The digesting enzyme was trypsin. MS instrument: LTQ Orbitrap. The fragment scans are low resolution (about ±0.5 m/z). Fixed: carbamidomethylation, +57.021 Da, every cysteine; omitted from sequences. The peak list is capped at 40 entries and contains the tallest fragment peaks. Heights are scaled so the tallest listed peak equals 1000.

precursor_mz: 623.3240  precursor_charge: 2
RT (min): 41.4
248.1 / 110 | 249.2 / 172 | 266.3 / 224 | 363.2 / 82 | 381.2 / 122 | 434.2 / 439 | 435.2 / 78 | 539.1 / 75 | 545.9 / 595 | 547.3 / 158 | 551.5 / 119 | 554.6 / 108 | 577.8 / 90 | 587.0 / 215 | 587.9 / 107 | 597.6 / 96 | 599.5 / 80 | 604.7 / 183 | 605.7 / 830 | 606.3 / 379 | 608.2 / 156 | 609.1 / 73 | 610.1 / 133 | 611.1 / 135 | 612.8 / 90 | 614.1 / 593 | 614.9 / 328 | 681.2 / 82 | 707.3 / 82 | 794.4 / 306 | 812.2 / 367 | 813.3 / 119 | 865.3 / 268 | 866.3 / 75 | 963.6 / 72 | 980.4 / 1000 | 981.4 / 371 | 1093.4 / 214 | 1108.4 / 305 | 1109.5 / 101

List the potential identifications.
HQDASCLPALK[Label:13C(6)] (firm)

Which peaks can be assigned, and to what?
y9 = 980.4 | y10-H2O++ = 545.9 | parent-H2O++ = 614.1 | y4 = 434.2 | y9 isotope = 981.4 | b7 = 812.2 | y7 = 794.4 | y10 = 1108.4 | y8 = 865.3 | y2 = 266.3 | b10 = 1093.4 | y2-NH3 or b2-NH3 = 249.2 | y5 = 547.3 | b3 = 381.2 | b7 isotope = 813.3 | y2-H2O or b2-H2O = 248.1 | y10 isotope = 1109.5 | y6 = 707.3 | b6-H2O = 681.2 | b3-H2O = 363.2 | y8 isotope = 866.3 | b5 = 539.1

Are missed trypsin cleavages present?
Zero.